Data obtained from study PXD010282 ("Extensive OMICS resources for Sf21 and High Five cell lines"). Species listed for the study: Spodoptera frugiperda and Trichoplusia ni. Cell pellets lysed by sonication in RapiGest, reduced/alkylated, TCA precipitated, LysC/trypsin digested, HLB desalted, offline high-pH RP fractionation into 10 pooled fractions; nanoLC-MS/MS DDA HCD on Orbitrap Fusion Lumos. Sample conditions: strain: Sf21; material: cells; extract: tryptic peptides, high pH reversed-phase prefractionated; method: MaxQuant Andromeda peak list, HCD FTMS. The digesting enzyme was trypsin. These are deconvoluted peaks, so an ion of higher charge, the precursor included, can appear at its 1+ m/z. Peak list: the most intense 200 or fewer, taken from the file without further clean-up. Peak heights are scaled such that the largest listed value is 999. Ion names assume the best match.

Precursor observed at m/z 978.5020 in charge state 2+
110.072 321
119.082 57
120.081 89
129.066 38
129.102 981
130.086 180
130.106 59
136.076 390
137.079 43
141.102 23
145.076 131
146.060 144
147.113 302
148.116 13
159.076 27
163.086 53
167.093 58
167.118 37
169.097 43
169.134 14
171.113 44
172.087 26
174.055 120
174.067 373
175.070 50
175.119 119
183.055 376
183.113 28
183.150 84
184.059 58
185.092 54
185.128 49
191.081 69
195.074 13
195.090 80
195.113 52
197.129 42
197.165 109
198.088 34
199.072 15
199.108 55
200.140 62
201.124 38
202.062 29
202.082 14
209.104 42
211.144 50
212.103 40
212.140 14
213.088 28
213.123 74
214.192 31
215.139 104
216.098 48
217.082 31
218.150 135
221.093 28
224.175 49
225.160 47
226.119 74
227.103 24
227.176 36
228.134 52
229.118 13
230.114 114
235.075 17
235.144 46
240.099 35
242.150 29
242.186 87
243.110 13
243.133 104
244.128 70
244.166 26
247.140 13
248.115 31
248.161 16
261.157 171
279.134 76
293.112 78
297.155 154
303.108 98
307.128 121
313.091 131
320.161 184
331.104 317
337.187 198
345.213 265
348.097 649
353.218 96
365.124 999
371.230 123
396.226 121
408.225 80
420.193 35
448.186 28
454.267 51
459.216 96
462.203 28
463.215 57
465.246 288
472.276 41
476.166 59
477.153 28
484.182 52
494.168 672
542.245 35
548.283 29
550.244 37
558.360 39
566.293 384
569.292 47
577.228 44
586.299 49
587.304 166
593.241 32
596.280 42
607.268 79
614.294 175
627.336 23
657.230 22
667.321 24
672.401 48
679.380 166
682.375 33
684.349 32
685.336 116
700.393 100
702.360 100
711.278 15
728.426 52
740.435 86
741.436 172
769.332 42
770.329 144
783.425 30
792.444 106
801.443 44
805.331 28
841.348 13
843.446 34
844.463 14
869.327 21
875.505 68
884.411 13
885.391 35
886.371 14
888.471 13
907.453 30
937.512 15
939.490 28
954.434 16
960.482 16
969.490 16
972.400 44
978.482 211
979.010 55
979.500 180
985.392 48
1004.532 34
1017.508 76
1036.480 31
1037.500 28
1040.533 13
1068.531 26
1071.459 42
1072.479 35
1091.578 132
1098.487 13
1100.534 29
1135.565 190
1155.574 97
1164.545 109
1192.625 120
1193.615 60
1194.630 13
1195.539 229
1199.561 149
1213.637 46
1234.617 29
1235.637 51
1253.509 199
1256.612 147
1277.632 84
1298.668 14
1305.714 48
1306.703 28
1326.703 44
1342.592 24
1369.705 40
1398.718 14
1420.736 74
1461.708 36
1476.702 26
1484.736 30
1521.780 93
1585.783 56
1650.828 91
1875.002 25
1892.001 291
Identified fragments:
129.102  y1-H2O+
130.086  y1-NH3+
130.106  y1-H2O+ M+1
147.113  y1+
148.116  y1+ M+1
212.103  int(TGA-H2O)
214.192  a2+
224.175  b2-H2O+
225.160  b2-NH3+
230.114  int(TGA)
242.186  b2+
320.161  y2-NH3+
337.187  y2+
353.218  b3-H2O+
371.230  b3+
408.225  y3+
454.267  b4-H2O+
465.246  y4+
472.276  b4+
548.283  y5-H2O+
566.293  y5+
569.292  b5-H2O+
587.304  b5+
679.380  y6+
682.375  b6-H2O+
700.393  b6+
783.425  b7-H2O+
801.443  b7+
888.471  b8+
939.490  y8+
969.490  precursor-H2O++
1017.508  b9+
1068.531  y9+
1091.578  y10-CH4SO+
1155.574  y10+
1164.545  b10+
1192.625  y11-CH4SO+
1213.637  b11-CH4SO+
1256.612  y11+
1277.632  b11+
1305.714  y12-CH4SO+
1369.705  y12+
1420.736  y13-CH4SO+
1484.736  y13+
1521.780  y14-CH4SO+
1585.783  y14+
1650.828  y15-CH4SO+
Peptide matches:
1) KLETDLTSEM[Oxidation]LLTGAW[Trp->Kynurenin]K (90%)
Mods: oxidation on M10 and oxidation to kynurenine on W16 | Error: -1.4 ppm | Share of listed intensity explained: 29% | Cleavages seen: 15 of 16 | Measured neutral mass: 1954.989 Da